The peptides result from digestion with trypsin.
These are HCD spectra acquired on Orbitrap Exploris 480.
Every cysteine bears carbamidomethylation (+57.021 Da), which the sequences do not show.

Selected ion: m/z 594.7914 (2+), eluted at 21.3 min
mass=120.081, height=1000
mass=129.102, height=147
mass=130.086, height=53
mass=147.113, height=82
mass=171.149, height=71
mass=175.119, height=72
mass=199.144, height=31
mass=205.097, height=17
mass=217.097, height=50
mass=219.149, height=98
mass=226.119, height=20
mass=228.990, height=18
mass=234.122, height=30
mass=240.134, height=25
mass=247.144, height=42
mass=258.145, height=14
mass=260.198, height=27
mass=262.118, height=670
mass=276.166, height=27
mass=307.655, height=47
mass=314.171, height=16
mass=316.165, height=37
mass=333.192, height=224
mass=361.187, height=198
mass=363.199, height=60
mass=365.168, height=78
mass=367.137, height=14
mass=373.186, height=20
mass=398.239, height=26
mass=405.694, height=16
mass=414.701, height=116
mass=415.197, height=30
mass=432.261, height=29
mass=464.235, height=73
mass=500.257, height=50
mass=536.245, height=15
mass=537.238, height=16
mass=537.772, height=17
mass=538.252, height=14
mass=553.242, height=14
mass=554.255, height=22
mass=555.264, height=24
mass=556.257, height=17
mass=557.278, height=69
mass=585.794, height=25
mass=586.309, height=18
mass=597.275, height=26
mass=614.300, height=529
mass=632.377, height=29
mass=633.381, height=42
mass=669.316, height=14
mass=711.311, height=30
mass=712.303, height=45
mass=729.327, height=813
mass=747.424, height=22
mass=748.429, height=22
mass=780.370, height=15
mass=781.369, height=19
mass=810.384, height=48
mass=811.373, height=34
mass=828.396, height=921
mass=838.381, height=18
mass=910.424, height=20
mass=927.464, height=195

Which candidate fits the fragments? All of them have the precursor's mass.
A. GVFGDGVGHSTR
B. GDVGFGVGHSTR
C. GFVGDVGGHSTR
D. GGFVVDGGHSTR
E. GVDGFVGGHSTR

D. Compare the matched b and y ions: 8 for A, 5 for B, 11 for C, 16 for D and 7 for E.

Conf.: 0.99
Peak assignments: immonium F = 120.081, y8 = 828.396, y7 = 729.327, b3 = 262.118, y6 = 614.300, a4 = 333.192, b4 = 361.187, y9 = 927.464, y8 2+ = 414.701, int FV-CO = 219.149, y7 2+ = 365.168, y9 2+ = 464.235, y1 = 175.119, int VV-CO = 171.149, y5 = 557.278, y3 = 363.199, y4 = 500.257, y8-H2O = 810.384, y6 2+ = 307.655, y7-NH3 = 712.303, int FV = 247.144, y8-NH3 = 811.373, int VV = 199.144, y7-H2O = 711.311, a3 = 234.122, y2 = 276.166, y6-NH3 = 597.275, int GF = 205.097, y10 2+ = 537.772, y8-H2O 2+ = 405.694, int VVD = 314.171, int DGGH = 367.137